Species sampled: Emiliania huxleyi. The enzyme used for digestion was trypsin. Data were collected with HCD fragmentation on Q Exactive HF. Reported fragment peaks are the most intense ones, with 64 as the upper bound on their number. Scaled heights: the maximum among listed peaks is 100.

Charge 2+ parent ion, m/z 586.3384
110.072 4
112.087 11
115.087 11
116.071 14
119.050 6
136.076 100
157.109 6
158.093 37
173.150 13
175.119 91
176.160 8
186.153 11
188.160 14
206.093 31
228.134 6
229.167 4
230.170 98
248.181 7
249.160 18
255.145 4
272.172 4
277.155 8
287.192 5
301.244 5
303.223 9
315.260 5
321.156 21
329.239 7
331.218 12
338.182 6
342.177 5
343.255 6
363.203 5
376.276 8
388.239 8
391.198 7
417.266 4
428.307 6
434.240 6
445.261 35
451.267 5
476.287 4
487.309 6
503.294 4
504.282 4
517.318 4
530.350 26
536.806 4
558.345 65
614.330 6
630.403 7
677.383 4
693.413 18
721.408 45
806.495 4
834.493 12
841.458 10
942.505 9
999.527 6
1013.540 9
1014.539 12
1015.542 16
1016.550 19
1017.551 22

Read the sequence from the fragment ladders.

The precursor ion at m/z 586.3384 carries charge 2+, so its neutral mass is 1170.662 Da.

Reading from the C-terminal end, the y series starts at water plus a proton (19.018):
y1 175.119: +156.101 = R
y2 338.182: +163.063 = Y
y3 451.267: +113.085 = L/I
y4 614.330: +163.063 = Y
y 841.458: +227.128 = a gap, perhaps A + R, or L/I + N, or Q + V
What is left from the last y ion to MH+: 330.21 = T with the terminal +229.16

The b ions, taken from the N-terminus, build up from a proton (1.007):
b1 331.218: +330.211 = T with the terminal +229.16
b2 388.239: +57.021 = G
b3 445.261: +57.022 = G
b4 558.345: +113.084 = L/I
b5 721.408: +163.063 = Y
b6 834.493: +113.085 = L/I
Delta mass, final b ion to full peptide (MH+ minus water): 319.17 = a gap, perhaps R + Y

The peptide assignment is (tmt)-TGGLYLYR, for which the calculated mass is 1170.660 Da. These steps cannot tell L from I.

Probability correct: 0.99
Fragment annotation: 112.087 -> imm R-NH3 | 136.076 -> imm Y | 157.109 -> y1-H2O | 158.093 -> y1-NH3 | 175.119 -> y1 | 228.134 -> int GGL | 230.170 -> intact tag | 249.160 -> int LY-CO | 277.155 -> int LY | 303.223 -> a1 | 321.156 -> y2-NH3 | 331.218 -> b1 | 338.182 -> y2 | 388.239 -> b2 | 391.198 -> int GGLY | 417.266 -> a3 | 434.240 -> y3-NH3 | 445.261 -> b3 | 451.267 -> y3 | 530.350 -> a4 | 558.345 -> b4 | 614.330 -> y4 | 693.413 -> a5 | 721.408 -> b5 | 806.495 -> a6 | 834.493 -> b6 | 841.458 -> y7